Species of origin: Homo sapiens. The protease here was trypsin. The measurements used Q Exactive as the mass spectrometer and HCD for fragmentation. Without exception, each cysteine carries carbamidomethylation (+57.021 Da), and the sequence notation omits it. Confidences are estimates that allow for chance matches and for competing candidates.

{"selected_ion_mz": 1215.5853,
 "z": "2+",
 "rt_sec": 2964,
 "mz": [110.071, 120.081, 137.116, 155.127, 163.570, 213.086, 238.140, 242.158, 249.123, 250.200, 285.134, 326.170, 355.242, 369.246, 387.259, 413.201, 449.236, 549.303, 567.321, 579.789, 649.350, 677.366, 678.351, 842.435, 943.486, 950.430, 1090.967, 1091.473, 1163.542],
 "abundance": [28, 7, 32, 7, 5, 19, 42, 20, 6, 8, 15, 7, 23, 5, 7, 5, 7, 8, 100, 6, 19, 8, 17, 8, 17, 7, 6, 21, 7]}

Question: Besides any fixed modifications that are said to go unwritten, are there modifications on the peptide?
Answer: Yes. The peptide carries the following: a heavy SILAC label on K2 and a heavy SILAC label on K20.

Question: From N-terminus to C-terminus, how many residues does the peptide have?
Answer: Peptide length = 20 residues.

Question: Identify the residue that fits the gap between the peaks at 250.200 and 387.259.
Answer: Gap: 137.059 | Match: histidine (H) | Residue mass: 137.059

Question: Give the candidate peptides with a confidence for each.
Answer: {"IK(+8)HFDGEDYTCITFQPDLSK(+8)": "very strong"}

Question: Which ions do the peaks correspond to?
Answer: y1 +K(+8) at 155.127, y2 +S at 242.158, y3 +L at 355.242, y5 +PD at 567.321, y7 +FQ at 842.435, y8 +T at 943.486, y18^2+ at 1090.967, b2 +IK(+8) at 250.200, b3 +H at 387.259, b5 +FD at 649.350, b8 +GED at 950.430, y1-H2O at 137.116, y5-H2O at 549.303, y6-H2O at 677.366, y6-NH3 at 678.351, b3-H2O at 369.246, internal-PD at 213.086, internal-TF at 249.123, internal-HF at 285.134, internal-PDL at 326.170, internal-PDLS at 413.201, immonium H at 110.071, immonium F at 120.081

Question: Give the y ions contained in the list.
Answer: y1, y2, y3, y5, y7, y8 and y18.